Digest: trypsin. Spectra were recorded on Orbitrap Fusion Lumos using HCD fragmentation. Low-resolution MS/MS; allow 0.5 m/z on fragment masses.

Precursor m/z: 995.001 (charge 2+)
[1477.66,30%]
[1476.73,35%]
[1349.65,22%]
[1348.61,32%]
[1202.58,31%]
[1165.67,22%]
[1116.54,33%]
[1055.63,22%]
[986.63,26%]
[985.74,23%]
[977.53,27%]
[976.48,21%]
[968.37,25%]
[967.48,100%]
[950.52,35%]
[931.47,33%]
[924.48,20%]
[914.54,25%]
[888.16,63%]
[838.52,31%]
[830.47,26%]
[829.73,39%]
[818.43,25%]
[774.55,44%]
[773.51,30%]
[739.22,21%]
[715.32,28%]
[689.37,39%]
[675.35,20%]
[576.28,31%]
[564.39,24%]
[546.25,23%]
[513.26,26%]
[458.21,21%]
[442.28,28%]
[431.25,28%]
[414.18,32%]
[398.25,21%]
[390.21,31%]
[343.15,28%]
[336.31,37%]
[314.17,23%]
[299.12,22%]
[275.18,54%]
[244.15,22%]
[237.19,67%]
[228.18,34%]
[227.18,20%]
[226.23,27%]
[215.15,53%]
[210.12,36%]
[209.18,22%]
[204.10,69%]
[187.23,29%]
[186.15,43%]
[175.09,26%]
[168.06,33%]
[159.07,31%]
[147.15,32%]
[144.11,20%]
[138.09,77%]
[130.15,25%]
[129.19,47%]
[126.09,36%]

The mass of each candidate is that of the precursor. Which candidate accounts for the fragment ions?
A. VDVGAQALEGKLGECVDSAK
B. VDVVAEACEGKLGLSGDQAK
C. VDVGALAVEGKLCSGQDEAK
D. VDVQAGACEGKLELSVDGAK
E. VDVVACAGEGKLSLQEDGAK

Answer: D
Ion types: b and y; matched: 8 for A, 6 for B, 8 for C, 18 for D and 8 for E.

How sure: confident
Identified fragments: 147.15: y1, 275.18: y3, 390.21: y4, 576.28: y6, 689.37: y7, 818.43: y8, 931.47: y9, 1116.54: y11, 1348.61: y13, 1476.73: y15, 774.55: y16²⁺, 838.52: y17²⁺, 888.16: y18²⁺, 215.15: b2, 314.17: b3, 442.28: b4, 513.26: b5, 129.19: y1-H2O, 914.54: y9-NH3, 414.18: a4, 985.74: p-H2O²⁺, 1349.65: y13 iso1, 1477.66: y15 iso1